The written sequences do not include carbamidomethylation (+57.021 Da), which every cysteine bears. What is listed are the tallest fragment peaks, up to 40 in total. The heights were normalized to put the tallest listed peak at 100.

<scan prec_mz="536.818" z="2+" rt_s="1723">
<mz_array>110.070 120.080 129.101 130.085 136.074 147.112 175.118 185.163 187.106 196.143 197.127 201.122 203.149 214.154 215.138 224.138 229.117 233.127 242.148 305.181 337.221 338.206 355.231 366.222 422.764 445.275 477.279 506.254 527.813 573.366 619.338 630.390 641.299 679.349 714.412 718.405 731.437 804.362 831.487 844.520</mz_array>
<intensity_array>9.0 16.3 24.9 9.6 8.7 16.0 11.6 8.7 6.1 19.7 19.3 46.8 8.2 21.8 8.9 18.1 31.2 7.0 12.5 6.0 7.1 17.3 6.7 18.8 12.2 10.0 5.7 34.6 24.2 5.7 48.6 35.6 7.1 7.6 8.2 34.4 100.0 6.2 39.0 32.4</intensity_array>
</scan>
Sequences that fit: {"QLLVISNSAK": "99%"}
Formula: C47H85N13O15
Explained intensity: 48%
Cleavages seen: 6 of 9
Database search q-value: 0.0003
Protein: Uncharacterized protein (Fjoh_1153, A5FKT6)
Organism: Flavobacterium johnsoniae
Matched peaks:
* 147.112 = y1
* 305.181 = y3
* 506.254 = y5
* 619.338 = y6
* 718.405 = y7
* 831.487 = y8
* 242.148 = b2
* 355.231 = b3
* 129.101 = y1-H2O
* 130.085 = y1-NH3
* 201.122 = y2-NH3
* 224.138 = b2-H2O
* 337.221 = b3-H2O
* 338.206 = b3-NH3
* 214.154 = a2
* 527.813 = parent-H2O²⁺

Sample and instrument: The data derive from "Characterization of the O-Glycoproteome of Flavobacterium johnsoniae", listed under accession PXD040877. Sample origin: Flavobacterium johnsoniae UW101. Sample details: strain: UW101; material: soluble fraction; extract: SDS-PAGE gel bands, trypsin digest. Cleaved with trypsin. Measurements were performed with Orbitrap Fusion Lumos as the instrument.